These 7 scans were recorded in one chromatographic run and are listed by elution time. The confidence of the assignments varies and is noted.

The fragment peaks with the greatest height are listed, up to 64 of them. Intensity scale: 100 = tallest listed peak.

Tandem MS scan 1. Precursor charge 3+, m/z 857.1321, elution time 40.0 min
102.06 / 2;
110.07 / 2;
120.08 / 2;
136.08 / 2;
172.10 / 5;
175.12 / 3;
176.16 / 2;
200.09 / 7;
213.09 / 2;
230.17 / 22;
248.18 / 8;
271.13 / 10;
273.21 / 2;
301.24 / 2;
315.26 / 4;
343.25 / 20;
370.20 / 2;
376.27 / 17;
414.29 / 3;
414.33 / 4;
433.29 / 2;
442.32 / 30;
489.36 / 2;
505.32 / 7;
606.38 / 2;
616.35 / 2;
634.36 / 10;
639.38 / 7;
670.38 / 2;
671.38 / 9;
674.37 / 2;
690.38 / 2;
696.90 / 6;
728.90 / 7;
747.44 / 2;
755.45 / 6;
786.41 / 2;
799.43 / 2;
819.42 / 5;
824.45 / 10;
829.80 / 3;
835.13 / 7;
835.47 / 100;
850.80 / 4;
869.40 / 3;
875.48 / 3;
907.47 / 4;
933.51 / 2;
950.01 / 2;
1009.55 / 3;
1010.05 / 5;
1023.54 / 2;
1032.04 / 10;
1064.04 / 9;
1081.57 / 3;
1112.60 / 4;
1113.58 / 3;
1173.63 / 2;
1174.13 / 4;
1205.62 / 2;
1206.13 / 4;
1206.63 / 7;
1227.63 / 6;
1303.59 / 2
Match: (+229.16)-LVPTDIEDDK(+229.16)GQEFM(+15.99)K(+229.16) picked at isotope +1
Certainty: firm, 99%
Not ruled out: none
Monoisotopic mass: 2567.3761 Da
Explained peaks:
102.06 / 2 "immonium E";
110.07 / 2 "unknown";
120.08 / 2 "immonium F";
136.08 / 2 "unknown";
172.10 / 5 "unknown";
175.12 / 3 "unknown";
176.16 / 2 "unknown";
200.09 / 7 "unknown";
213.09 / 2 "unknown";
230.17 / 22 "cleaved tag";
248.18 / 8 "unknown";
271.13 / 10 "unknown";
273.21 / 2 "unknown";
301.24 / 2 "unknown";
315.26 / 4 "a1";
343.25 / 20 "b1";
370.20 / 2 "unknown";
376.27 / 17 "y1";
414.29 / 3 "unknown";
414.33 / 4 "a2";
433.29 / 2 "unknown";
442.32 / 30 "b2";
489.36 / 2 "unknown";
505.32 / 7 "unknown";
606.38 / 2 "y3-CH4SO";
616.35 / 2 "unknown";
634.36 / 10 "unknown";
639.38 / 7 "y7-CH4SO^2";
670.38 / 2 "y3";
671.38 / 9 "y7^2";
674.37 / 2 "unknown";
690.38 / 2 "unknown";
696.90 / 6 "y8-CH4SO^2";
728.90 / 7 "y8^2";
747.44 / 2 "unknown";
755.45 / 6 "b5";
786.41 / 2 "y9^2";
799.43 / 2 "y4";
819.42 / 5 "unknown";
824.45 / 10 "unknown";
829.80 / 3 "unknown";
835.13 / 7 "unknown";
835.47 / 100 "prec-CH4SO^3";
850.80 / 4 "prec-H2O^3";
869.40 / 3 "unknown";
875.48 / 3 "y11-CH4SO^2";
907.47 / 4 "y11^2";
933.51 / 2 "unknown";
950.01 / 2 "b13^2";
1009.55 / 3 "unknown";
1010.05 / 5 "unknown";
1023.54 / 2 "b14^2";
1032.04 / 10 "y14-CH4SO^2";
1064.04 / 9 "y14^2";
1081.57 / 3 "unknown";
1112.60 / 4 "b8";
1113.58 / 3 "unknown";
1173.63 / 2 "unknown";
1174.13 / 4 "unknown";
1205.62 / 2 "unknown";
1206.13 / 4 "unknown";
1206.63 / 7 "unknown";
1227.63 / 6 "b9";
1303.59 / 2 "unknown"

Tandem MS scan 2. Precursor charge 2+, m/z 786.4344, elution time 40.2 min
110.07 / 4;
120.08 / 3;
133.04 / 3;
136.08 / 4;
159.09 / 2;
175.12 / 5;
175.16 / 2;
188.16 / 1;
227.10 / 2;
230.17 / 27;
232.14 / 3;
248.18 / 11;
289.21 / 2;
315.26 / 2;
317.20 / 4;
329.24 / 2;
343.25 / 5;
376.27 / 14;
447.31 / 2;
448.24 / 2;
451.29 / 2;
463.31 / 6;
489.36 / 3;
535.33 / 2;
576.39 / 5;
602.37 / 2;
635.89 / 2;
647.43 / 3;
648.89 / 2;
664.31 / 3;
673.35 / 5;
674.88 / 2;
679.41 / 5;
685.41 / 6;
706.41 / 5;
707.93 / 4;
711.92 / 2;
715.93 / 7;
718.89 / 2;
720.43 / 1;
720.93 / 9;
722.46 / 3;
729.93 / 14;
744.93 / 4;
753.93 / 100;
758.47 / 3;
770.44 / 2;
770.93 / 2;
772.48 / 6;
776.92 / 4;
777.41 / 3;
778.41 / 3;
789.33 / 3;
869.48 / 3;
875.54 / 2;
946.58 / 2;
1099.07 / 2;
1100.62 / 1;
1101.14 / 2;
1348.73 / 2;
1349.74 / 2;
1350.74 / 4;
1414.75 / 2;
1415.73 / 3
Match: (+229.16)-SMSELM(+15.99)ALSK(+229.16) picked at isotope +1
Certainty: good, 90%
Not ruled out: none
Monoisotopic mass: 1569.8512 Da
Explained peaks:
110.07 / 4 "unknown";
120.08 / 3 "unknown";
133.04 / 3 "unknown";
136.08 / 4 "unknown";
159.09 / 2 "unknown";
175.12 / 5 "unknown";
175.16 / 2 "unknown";
188.16 / 1 "unknown";
227.10 / 2 "unknown";
230.17 / 27 "cleaved tag";
232.14 / 3 "unknown";
248.18 / 11 "unknown";
289.21 / 2 "a1";
315.26 / 2 "unknown";
317.20 / 4 "b1";
329.24 / 2 "unknown";
343.25 / 5 "unknown";
376.27 / 14 "y1";
447.31 / 2 "unknown";
448.24 / 2 "b2";
451.29 / 2 "unknown";
463.31 / 6 "y2";
489.36 / 3 "unknown";
535.33 / 2 "unknown";
576.39 / 5 "y3";
602.37 / 2 "unknown";
635.89 / 2 "unknown";
647.43 / 3 "y4";
648.89 / 2 "unknown";
664.31 / 3 "b4";
673.35 / 5 "unknown";
674.88 / 2 "unknown";
679.41 / 5 "unknown";
685.41 / 6 "unknown";
706.41 / 5 "unknown";
707.93 / 4 "unknown";
711.92 / 2 "unknown";
715.93 / 7 "unknown";
718.89 / 2 "unknown";
720.43 / 1 "unknown";
720.93 / 9 "unknown";
722.46 / 3 "unknown";
729.93 / 14 "unknown";
744.93 / 4 "unknown";
753.93 / 100 "prec-CH4SO^2";
758.47 / 3 "unknown";
770.44 / 2 "unknown";
770.93 / 2 "unknown";
772.48 / 6 "unknown";
776.92 / 4 "prec-H2O^2";
777.41 / 3 "unknown";
778.41 / 3 "unknown";
789.33 / 3 "unknown";
869.48 / 3 "unknown";
875.54 / 2 "unknown";
946.58 / 2 "unknown";
1099.07 / 2 "unknown";
1100.62 / 1 "unknown";
1101.14 / 2 "unknown";
1348.73 / 2 "unknown";
1349.74 / 2 "unknown";
1350.74 / 4 "unknown";
1414.75 / 2 "unknown";
1415.73 / 3 "unknown"

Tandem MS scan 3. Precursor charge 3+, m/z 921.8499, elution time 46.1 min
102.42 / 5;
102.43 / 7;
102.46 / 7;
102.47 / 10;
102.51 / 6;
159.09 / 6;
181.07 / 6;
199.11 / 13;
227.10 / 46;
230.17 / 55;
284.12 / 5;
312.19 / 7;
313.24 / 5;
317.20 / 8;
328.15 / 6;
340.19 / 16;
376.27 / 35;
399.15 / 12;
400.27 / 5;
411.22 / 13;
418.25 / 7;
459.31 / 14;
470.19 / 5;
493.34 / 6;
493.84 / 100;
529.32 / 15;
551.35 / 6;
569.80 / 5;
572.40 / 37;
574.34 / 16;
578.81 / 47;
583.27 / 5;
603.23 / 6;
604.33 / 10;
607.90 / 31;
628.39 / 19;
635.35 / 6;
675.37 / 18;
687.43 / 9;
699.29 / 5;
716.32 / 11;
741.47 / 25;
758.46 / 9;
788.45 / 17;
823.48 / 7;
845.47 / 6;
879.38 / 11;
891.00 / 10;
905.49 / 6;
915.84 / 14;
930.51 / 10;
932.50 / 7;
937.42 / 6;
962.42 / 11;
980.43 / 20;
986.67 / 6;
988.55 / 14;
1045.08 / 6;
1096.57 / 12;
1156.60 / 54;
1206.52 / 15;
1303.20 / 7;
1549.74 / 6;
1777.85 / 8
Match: (+229.16)-STWAIGSWGSATDIN(+0.98)GK(+229.16)PVK(+229.16)
Certainty: firm, 99%
Not ruled out: none
Monoisotopic mass: 2762.5212 Da
Explained peaks:
102.42 / 5 "unknown";
102.43 / 7 "unknown";
102.46 / 7 "unknown";
102.47 / 10 "unknown";
102.51 / 6 "unknown";
159.09 / 6 "immonium W";
181.07 / 6 "unknown";
199.11 / 13 "unknown";
227.10 / 46 "unknown";
230.17 / 55 "cleaved tag";
284.12 / 5 "unknown";
312.19 / 7 "unknown";
313.24 / 5 "unknown";
317.20 / 8 "b1";
328.15 / 6 "unknown";
340.19 / 16 "unknown";
376.27 / 35 "y1";
399.15 / 12 "unknown";
400.27 / 5 "unknown";
411.22 / 13 "unknown";
418.25 / 7 "b2";
459.31 / 14 "unknown";
470.19 / 5 "unknown";
493.34 / 6 "unknown";
493.84 / 100 "y5^2";
529.32 / 15 "unknown";
551.35 / 6 "y6^2";
569.80 / 5 "unknown";
572.40 / 37 "y3";
574.34 / 16 "unknown";
578.81 / 47 "unknown";
583.27 / 5 "unknown";
603.23 / 6 "unknown";
604.33 / 10 "b3";
607.90 / 31 "y7^2";
628.39 / 19 "unknown";
635.35 / 6 "unknown";
675.37 / 18 "b4";
687.43 / 9 "unknown";
699.29 / 5 "unknown";
716.32 / 11 "unknown";
741.47 / 25 "unknown";
758.46 / 9 "unknown";
788.45 / 17 "b5";
823.48 / 7 "y12^2";
845.47 / 6 "b6";
879.38 / 11 "unknown";
891.00 / 10 "unknown";
905.49 / 6 "unknown";
915.84 / 14 "prec-H2O^3";
930.51 / 10 "unknown";
932.50 / 7 "b7";
937.42 / 6 "unknown";
962.42 / 11 "unknown";
980.43 / 20 "unknown";
986.67 / 6 "y5";
988.55 / 14 "y15^2";
1045.08 / 6 "y16^2";
1096.57 / 12 "b17^2";
1156.60 / 54 "unknown";
1206.52 / 15 "unknown";
1303.20 / 7 "unknown";
1549.74 / 6 "b13";
1777.85 / 8 "b15"

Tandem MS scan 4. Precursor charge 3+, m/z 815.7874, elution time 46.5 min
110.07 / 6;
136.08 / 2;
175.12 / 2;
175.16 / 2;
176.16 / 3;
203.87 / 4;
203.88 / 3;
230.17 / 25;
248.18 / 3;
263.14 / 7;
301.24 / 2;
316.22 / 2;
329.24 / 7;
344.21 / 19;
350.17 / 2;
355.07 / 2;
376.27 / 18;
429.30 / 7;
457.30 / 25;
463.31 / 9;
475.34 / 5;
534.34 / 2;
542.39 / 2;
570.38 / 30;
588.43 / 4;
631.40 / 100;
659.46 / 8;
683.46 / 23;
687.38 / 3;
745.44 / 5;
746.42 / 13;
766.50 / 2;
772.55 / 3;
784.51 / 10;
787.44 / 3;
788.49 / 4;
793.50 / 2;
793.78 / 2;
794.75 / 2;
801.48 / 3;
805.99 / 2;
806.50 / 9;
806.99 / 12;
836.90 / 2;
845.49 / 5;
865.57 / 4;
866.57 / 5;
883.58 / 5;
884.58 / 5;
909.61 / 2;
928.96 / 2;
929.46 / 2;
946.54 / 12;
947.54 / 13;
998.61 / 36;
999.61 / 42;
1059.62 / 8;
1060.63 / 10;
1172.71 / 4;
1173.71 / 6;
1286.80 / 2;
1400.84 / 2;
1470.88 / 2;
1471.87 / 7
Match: (+229.16)-AIAFDSEIDN(+0.98)QTHLAIVK(+229.16) picked at isotope +1
Certainty: tentative, 55%
Not ruled out: (+229.16)-AIAFDSEIDNQ(+0.98)THLAIVK(+229.16) picked at isotope +1 - speculative, 15%
Explained peaks, taking the likeliest candidate:
110.07 / 6 "immonium H";
136.08 / 2 "unknown";
175.12 / 2 "unknown";
175.16 / 2 "unknown";
176.16 / 3 "unknown";
203.87 / 4 "unknown";
203.88 / 3 "unknown";
230.17 / 25 "cleaved tag";
248.18 / 3 "unknown";
263.14 / 7 "unknown";
301.24 / 2 "unknown";
316.22 / 2 "unknown";
329.24 / 7 "unknown";
344.21 / 19 "unknown";
350.17 / 2 "unknown";
355.07 / 2 "unknown";
376.27 / 18 "y1";
429.30 / 7 "unknown";
457.30 / 25 "unknown";
463.31 / 9 "unknown";
475.34 / 5 "y2";
534.34 / 2 "unknown";
542.39 / 2 "unknown";
570.38 / 30 "unknown";
588.43 / 4 "y3";
631.40 / 100 "unknown";
659.46 / 8 "y4";
683.46 / 23 "unknown";
687.38 / 3 "unknown";
745.44 / 5 "unknown";
746.42 / 13 "unknown";
766.50 / 2 "unknown";
772.55 / 3 "y5";
784.51 / 10 "unknown";
787.44 / 3 "unknown";
788.49 / 4 "unknown";
793.50 / 2 "unknown";
793.78 / 2 "unknown";
794.75 / 2 "unknown";
801.48 / 3 "unknown";
805.99 / 2 "unknown";
806.50 / 9 "unknown";
806.99 / 12 "unknown";
836.90 / 2 "b13^2";
845.49 / 5 "unknown";
865.57 / 4 "unknown";
866.57 / 5 "unknown";
883.58 / 5 "unknown";
884.58 / 5 "unknown";
909.61 / 2 "y6";
928.96 / 2 "b15^2";
929.46 / 2 "b15^2 M+1";
946.54 / 12 "unknown";
947.54 / 13 "unknown";
998.61 / 36 "unknown";
999.61 / 42 "unknown";
1059.62 / 8 "unknown";
1060.63 / 10 "unknown";
1172.71 / 4 "unknown";
1173.71 / 6 "unknown";
1286.80 / 2 "unknown";
1400.84 / 2 "unknown";
1470.88 / 2 "unknown";
1471.87 / 7 "unknown"

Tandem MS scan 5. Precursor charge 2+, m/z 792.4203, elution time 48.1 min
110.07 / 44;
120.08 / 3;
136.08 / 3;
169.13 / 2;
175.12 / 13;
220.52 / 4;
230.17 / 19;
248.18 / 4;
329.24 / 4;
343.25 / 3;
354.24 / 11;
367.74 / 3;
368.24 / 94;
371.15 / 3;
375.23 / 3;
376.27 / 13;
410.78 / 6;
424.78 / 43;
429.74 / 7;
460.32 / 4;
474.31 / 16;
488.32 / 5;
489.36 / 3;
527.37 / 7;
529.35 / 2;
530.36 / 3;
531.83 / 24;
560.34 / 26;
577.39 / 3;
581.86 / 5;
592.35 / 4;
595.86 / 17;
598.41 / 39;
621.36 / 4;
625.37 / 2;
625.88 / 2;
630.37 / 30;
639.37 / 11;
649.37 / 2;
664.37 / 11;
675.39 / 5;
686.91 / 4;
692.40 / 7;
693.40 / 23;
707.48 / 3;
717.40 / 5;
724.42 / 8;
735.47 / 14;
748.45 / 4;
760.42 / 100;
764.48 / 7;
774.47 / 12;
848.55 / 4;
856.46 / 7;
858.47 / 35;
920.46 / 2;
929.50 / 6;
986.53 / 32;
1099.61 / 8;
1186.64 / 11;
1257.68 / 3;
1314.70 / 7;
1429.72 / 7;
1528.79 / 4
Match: none found

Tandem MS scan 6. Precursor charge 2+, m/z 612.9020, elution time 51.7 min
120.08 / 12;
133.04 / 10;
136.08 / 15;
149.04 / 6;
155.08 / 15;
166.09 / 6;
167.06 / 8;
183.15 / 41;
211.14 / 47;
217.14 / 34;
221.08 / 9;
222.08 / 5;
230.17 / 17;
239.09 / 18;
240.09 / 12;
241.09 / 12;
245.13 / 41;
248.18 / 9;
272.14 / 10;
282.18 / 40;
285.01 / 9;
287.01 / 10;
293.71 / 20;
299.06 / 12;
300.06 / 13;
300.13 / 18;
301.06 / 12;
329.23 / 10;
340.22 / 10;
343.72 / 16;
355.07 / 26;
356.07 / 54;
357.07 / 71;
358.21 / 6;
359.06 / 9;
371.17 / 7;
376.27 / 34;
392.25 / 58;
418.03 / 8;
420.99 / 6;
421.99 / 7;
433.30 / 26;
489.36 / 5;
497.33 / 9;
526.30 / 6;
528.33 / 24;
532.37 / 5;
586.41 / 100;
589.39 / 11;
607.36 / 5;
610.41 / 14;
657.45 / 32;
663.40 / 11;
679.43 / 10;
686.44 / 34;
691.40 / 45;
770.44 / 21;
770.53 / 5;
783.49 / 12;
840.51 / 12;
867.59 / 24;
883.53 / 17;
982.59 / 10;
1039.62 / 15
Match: MLLPLAPIK(+229.16)
Certainty: firm, 99%
Not ruled out: none
Monoisotopic mass: 1223.7878 Da
Explained peaks:
120.08 / 12 "unknown";
133.04 / 10 "unknown";
136.08 / 15 "unknown";
149.04 / 6 "unknown";
155.08 / 15 "unknown";
166.09 / 6 "unknown";
167.06 / 8 "unknown";
183.15 / 41 "unknown";
211.14 / 47 "unknown";
217.14 / 34 "a2";
221.08 / 9 "unknown";
222.08 / 5 "unknown";
230.17 / 17 "cleaved tag";
239.09 / 18 "unknown";
240.09 / 12 "unknown";
241.09 / 12 "unknown";
245.13 / 41 "b2";
248.18 / 9 "unknown";
272.14 / 10 "unknown";
282.18 / 40 "internal-PLA";
285.01 / 9 "unknown";
287.01 / 10 "unknown";
293.71 / 20 "unknown";
299.06 / 12 "unknown";
300.06 / 13 "unknown";
300.13 / 18 "unknown";
301.06 / 12 "unknown";
329.23 / 10 "y4^2";
340.22 / 10 "unknown";
343.72 / 16 "unknown";
355.07 / 26 "unknown";
356.07 / 54 "unknown";
357.07 / 71 "unknown";
358.21 / 6 "b3";
359.06 / 9 "unknown";
371.17 / 7 "unknown";
376.27 / 34 "y1";
392.25 / 58 "unknown";
418.03 / 8 "unknown";
420.99 / 6 "unknown";
421.99 / 7 "unknown";
433.30 / 26 "unknown";
489.36 / 5 "y2";
497.33 / 9 "unknown";
526.30 / 6 "unknown";
528.33 / 24 "unknown";
532.37 / 5 "unknown";
586.41 / 100 "y3";
589.39 / 11 "unknown";
607.36 / 5 "unknown";
610.41 / 14 "unknown";
657.45 / 32 "y4";
663.40 / 11 "unknown";
679.43 / 10 "unknown";
686.44 / 34 "unknown";
691.40 / 45 "unknown";
770.44 / 21 "unknown";
770.53 / 5 "y5";
783.49 / 12 "unknown";
840.51 / 12 "unknown";
867.59 / 24 "y6";
883.53 / 17 "unknown";
982.59 / 10 "unknown";
1039.62 / 15 "unknown"

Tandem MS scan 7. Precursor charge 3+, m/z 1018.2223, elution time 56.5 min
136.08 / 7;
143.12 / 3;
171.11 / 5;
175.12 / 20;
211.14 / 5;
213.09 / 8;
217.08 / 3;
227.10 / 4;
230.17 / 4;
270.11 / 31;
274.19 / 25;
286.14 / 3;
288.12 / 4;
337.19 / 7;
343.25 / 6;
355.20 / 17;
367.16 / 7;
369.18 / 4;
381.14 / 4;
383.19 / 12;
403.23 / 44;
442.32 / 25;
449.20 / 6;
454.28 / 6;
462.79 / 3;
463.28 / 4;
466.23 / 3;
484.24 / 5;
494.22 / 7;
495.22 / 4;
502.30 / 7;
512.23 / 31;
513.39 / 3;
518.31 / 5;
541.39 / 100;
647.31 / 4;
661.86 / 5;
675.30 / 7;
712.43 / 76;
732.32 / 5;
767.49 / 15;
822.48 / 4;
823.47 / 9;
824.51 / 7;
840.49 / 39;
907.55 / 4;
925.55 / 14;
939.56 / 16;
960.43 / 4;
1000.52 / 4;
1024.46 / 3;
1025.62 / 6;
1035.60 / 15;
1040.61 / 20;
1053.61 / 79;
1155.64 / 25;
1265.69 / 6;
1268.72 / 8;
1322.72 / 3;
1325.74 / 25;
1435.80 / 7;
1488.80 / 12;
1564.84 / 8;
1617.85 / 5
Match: (+229.16)-LVVPEGTQPDGLEYGLN(+0.98)TVQPLVEVR
Certainty: firm, 99%
Not ruled out: none
Monoisotopic mass: 3051.6331 Da
Explained peaks:
136.08 / 7 "immonium Y";
143.12 / 3 "internal-GL-CO";
171.11 / 5 "internal-GL";
175.12 / 20 "y1";
211.14 / 5 "internal-PL";
213.09 / 8 "internal-PD";
217.08 / 3 "internal-N(+0.98)T";
227.10 / 4 "internal-PE";
230.17 / 4 "cleaved tag";
270.11 / 31 "internal-PDG";
274.19 / 25 "y2";
286.14 / 3 "internal-DGL";
288.12 / 4 "internal-EGT";
337.19 / 7 "unknown";
343.25 / 6 "b1";
355.20 / 17 "unknown";
367.16 / 7 "unknown";
369.18 / 4 "unknown";
381.14 / 4 "unknown";
383.19 / 12 "internal-VPEG";
403.23 / 44 "y3";
442.32 / 25 "b2";
449.20 / 6 "internal-YGLN(+0.98)";
454.28 / 6 "unknown";
462.79 / 3 "unknown";
463.28 / 4 "unknown";
466.23 / 3 "unknown";
484.24 / 5 "unknown";
494.22 / 7 "unknown";
495.22 / 4 "unknown";
502.30 / 7 "y4";
512.23 / 31 "internal-PDGLE";
513.39 / 3 "a3";
518.31 / 5 "unknown";
541.39 / 100 "b3";
647.31 / 4 "unknown";
661.86 / 5 "unknown";
675.30 / 7 "internal-PDGLEY";
712.43 / 76 "y6";
732.32 / 5 "unknown";
767.49 / 15 "b5";
822.48 / 4 "y7-H2O";
823.47 / 9 "y7-NH3";
824.51 / 7 "b6";
840.49 / 39 "y7";
907.55 / 4 "b7-H2O";
925.55 / 14 "b7";
939.56 / 16 "y8";
960.43 / 4 "unknown";
1000.52 / 4 "y18^2";
1024.46 / 3 "unknown";
1025.62 / 6 "a8";
1035.60 / 15 "b8-H2O";
1040.61 / 20 "y9";
1053.61 / 79 "b8";
1155.64 / 25 "y10";
1265.69 / 6 "b10";
1268.72 / 8 "y11";
1322.72 / 3 "b11";
1325.74 / 25 "y12";
1435.80 / 7 "b12";
1488.80 / 12 "y13";
1564.84 / 8 "b13";
1617.85 / 5 "y14"

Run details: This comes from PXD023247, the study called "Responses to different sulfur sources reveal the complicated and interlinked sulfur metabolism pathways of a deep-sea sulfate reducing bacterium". The sample originates from Oceanidesulfovibrio marinus. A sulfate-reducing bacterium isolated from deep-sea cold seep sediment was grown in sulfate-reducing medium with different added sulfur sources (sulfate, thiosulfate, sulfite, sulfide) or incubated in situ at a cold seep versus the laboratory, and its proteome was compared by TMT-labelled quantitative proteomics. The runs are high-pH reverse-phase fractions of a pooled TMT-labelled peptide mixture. Digestion: trypsin. These are HCD spectra acquired on Q Exactive Plus.